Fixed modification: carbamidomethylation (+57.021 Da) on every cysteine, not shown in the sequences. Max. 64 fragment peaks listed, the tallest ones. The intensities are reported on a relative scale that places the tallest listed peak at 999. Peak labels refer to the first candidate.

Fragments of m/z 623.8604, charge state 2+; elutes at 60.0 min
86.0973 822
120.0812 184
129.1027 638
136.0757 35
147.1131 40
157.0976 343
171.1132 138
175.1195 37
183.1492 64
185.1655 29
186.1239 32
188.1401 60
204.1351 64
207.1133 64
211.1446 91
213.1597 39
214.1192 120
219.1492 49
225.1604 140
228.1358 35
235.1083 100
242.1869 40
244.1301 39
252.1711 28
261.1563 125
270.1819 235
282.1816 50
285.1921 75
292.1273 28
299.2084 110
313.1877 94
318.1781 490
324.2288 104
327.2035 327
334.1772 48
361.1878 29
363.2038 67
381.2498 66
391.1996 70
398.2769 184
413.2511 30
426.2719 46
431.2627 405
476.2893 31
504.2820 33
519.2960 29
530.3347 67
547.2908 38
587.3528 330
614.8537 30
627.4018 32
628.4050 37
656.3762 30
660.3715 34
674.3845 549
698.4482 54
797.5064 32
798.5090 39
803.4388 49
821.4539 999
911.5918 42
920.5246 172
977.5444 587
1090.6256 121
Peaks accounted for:
m/z 147.11: y1 +K
m/z 204.14: y2 +G
m/z 261.16: y3 +G
m/z 318.18: y4 +G
m/z 431.26: y5 +L
m/z 530.33: y6 +V
m/z 587.35: y7 +G
m/z 674.38: y8 +S
m/z 821.45: y9 +F
m/z 920.52: y10 +V
m/z 977.54: y11 +G
m/z 1090.63: y12 +L
m/z 157.10: b2 +GV
m/z 270.18: b3 +L
m/z 327.20: b4 +G
m/z 426.27: b5 +V
m/z 660.37: b7 +FS
m/z 186.12: y2-H2O
m/z 244.13: y3-NH3
m/z 656.38: y8-H2O
m/z 803.44: y9-H2O
m/z 252.17: b3-H2O
m/z 129.10: a2
m/z 242.19: a3
m/z 299.21: a4
m/z 398.28: a5
m/z 614.85: p-H2O++
m/z 171.11: internal LG
m/z 185.17: internal VL-CO
m/z 207.11: internal FS-CO
m/z 213.16: internal VL
m/z 228.14: internal LGG
m/z 235.11: internal FS
m/z 292.13: internal FSG
m/z 334.18: internal VFS
m/z 391.20: internal GVFS
m/z 86.10: L/I immonium
m/z 120.08: F immonium
Suggested sequence: GVLGVFSGVLGGGK, probability 99%
Modified residues: none
Formula: C57H95N15O16
Theoretical neutral mass: 1245.7081 Da
Intensity explained: 84%
Backbone bonds with an ion: 12 of 13
Neutral mass: 1245.706 Da

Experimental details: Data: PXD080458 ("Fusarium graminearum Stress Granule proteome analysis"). The material is from Fusarium graminearum. Conditions of this sample: extract: stress granule-enriched fraction. Digestion of the proteins employed trypsin. Acquired on Q Exactive.